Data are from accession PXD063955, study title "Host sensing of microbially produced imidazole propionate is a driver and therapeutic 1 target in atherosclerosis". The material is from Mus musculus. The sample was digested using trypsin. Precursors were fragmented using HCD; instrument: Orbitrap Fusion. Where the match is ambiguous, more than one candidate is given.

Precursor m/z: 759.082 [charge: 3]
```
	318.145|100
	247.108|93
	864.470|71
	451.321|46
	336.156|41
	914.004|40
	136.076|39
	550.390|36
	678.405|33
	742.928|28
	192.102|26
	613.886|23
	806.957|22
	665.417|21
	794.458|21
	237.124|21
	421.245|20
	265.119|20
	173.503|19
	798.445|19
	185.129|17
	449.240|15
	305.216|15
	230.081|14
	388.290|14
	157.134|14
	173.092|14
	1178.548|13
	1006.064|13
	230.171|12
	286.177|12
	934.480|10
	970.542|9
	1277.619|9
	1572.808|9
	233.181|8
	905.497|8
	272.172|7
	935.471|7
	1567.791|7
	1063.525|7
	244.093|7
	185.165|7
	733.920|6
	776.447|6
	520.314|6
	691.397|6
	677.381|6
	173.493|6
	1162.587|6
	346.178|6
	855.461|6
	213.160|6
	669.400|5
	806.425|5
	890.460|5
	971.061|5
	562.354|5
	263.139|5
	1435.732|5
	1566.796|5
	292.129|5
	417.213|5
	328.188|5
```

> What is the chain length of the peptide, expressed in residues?
Length: 14 residues.

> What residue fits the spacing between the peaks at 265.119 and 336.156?
A difference of 71.037 is observed; it matches alanine (A), residue mass 71.037.

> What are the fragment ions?
136.076: Y immonium; 157.134: int. AL-CO; 173.092: int. TA; 185.129: int. AL; 185.165: int. LV-CO; 213.160: int. LV; 237.124: a2; 244.093: int. DQ; 247.108: b2-H2O; 265.119: b2; 286.177: int. TAL; 305.216: intact tag; 318.145: b3-H2O; 328.188: int. LVD; 336.156: b3; 421.245: a4; 449.240: b4; 451.321: y1; 550.390: y2; 562.354: int. EK(tmtpro); 613.886: y5 2+; 665.417: y3; 669.400: y6-H2O 2+; 677.381: int. K(tmtpro)ED; 678.405: y6 2+; 691.397: int. EEK(tmtpro); 733.920: y7-H2O 2+; 742.928: y7 2+; 776.447: y4-H2O; 794.458: y4; 798.445: y8-NH3 2+; 806.425: int. EK(tmtpro)ED; 806.957: y8 2+; 855.461: y9-H2O 2+; 864.470: y9 2+; 905.497: y10-NH3 2+; 914.004: y10 2+; 970.542: y11 2+; 1006.064: y12 2+

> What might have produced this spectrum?
* YTALVDQEEK(tmtpro)EDVK(tmtpro), 99%